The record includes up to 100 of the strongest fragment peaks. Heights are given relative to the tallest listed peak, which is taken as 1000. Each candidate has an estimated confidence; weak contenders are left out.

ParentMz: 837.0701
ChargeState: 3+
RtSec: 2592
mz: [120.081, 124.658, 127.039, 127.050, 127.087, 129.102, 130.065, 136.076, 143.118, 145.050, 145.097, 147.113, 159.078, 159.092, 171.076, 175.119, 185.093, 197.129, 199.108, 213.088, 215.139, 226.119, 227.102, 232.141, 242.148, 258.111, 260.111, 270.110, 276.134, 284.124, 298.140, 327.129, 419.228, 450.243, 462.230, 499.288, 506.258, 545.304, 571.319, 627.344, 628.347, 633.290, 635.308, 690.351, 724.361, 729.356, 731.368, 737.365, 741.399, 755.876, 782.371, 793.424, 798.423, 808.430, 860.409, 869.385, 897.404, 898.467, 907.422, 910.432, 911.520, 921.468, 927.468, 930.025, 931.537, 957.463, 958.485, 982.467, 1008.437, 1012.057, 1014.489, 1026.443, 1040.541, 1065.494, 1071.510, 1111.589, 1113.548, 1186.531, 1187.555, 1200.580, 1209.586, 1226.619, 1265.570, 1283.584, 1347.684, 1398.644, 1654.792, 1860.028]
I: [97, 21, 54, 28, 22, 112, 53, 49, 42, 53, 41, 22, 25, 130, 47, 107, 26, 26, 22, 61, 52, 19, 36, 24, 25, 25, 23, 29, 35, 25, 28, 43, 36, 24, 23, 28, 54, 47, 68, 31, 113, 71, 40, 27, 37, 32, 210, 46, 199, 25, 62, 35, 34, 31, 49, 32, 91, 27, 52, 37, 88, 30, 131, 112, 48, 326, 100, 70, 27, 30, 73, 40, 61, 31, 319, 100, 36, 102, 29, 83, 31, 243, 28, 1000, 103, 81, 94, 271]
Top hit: KIDAAQNWLADPN[Deamidated]GGPEGEEQIR, 0.40; or anything else, 0.60
Fragment annotation: y12 at 1283.584 | y8 at 957.463 | y10 at 1071.510 | b11 at 1226.619 | y6 at 731.368 | b8 at 927.468 | imm(W) at 159.092 | y1 at 175.119 | y11 at 1186.531 | b10 at 1111.589 | y9 at 1014.489 | y12-H2O++ at 633.290 | int(DP) at 213.088 | b9 at 1040.541 | y7 at 860.409 | y4 at 545.304 | int(PN[Deamidated]GG) at 327.129 | b7-NH3 at 724.361 | b8-NH3 at 910.432 | int(PE) at 227.102 | b6 at 627.344 | b11-NH3 at 1209.586 | int(PN[Deamidated]G) at 270.110 | b5 at 499.288 | y12-H2O at 1265.570 | int(DP-CO) at 185.093 | int(EQ) at 258.111 | int(QI) at 242.148 | int(ADP) at 284.124 | int(PE-CO) at 199.108

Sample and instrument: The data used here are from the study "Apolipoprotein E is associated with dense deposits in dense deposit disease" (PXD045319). Organism(s): Homo sapiens. FFPE kidney sections; glomeruli laser-microdissected, heat-extracted in Tris/zwittergent, reduced (TCEP), alkylated, trypsin/LysC digested; nanoLC C18 80-min gradient, DDA on Orbitrap Exploris 480 or Q Exactive HF. Experimental condition: material: laser-microdissected glomeruli (FFPE kidney biopsy). Digestion was done with trypsin.